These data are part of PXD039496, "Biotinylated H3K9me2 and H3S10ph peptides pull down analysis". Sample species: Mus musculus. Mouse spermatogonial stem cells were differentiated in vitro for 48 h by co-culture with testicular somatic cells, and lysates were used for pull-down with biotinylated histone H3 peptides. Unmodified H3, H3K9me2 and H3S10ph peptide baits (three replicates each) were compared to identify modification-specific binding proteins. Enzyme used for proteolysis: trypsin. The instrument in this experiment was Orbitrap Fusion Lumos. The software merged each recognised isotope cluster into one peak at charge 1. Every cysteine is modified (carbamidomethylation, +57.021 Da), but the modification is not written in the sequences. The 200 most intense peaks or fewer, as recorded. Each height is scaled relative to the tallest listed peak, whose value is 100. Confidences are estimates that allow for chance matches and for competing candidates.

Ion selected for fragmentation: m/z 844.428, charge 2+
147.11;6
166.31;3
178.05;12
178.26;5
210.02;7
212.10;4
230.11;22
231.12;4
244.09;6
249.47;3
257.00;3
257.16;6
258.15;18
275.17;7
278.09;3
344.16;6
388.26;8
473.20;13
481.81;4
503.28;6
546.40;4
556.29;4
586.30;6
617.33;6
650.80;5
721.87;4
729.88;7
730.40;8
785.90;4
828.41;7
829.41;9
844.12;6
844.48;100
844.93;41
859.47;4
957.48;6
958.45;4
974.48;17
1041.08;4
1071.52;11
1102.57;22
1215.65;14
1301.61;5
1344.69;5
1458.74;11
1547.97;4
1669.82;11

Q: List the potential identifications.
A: TQNELKDEINDLQK
Match probability: 99%

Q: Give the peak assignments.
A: 1102.57 -> y9 | 230.11 -> b2 | 258.15 -> y2-NH3 | 974.48 -> y8 | 1215.65 -> y10 | 473.20 -> b4 | 1458.74 -> y12 | 1071.52 -> b9 | 829.41 -> b7 | 388.26 -> y3 | 730.40 -> y6 | 729.88 -> y12²⁺ | 275.17 -> y2 | 617.33 -> y5 | 344.16 -> b3 | 147.11 -> y1 | 257.16 -> y2-H2O | 244.09 -> NE internal | 503.28 -> y4 | 1344.69 -> y11 | 650.80 -> b11²⁺ | 859.47 -> y7 | 958.45 -> b8 | 231.12 -> b2 M+1 | 212.10 -> b2-H2O